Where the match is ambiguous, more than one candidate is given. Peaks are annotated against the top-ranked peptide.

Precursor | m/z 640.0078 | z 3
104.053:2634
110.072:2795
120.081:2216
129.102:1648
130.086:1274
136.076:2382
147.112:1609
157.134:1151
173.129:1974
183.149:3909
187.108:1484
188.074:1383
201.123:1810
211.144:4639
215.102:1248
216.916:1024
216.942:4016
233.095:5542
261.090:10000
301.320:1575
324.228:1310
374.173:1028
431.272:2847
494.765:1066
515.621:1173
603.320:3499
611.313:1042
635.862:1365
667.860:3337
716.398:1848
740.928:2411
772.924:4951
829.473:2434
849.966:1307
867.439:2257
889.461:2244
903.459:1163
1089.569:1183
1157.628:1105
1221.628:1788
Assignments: 147.112 y1 | 431.272 y3 | 603.320 y5 | 716.398 y6 | 1221.628 y11 | 611.313 y11²⁺ | 667.860 y12²⁺ | 772.924 y14²⁺ | 515.621 y14³⁺ | 261.090 b2 | 374.173 b3 | 129.102 y1-H2O | 130.086 y1-NH3 | 1157.628 y11-CH4SO | 635.862 y12-CH4SO²⁺ | 740.928 y14-CH4SO²⁺ | 233.095 a2 | 173.129 internal IS-CO | 183.149 internal LP-CO | 201.123 internal IS | 211.144 internal LP | 324.228 internal LPI | 104.053 immonium M
Match: MELPIISSAM(+15.99)LIGDQRK (confidence 0.99)
Precursor error: -2.5 ppm
Share of listed intensity explained: 67%
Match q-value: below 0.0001

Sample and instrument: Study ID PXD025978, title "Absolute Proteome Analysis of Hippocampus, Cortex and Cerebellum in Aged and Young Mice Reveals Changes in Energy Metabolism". Source species: Mus musculus. Digestion was done with trypsin. Which instrument and fragmentation? Q Exactive HF and HCD.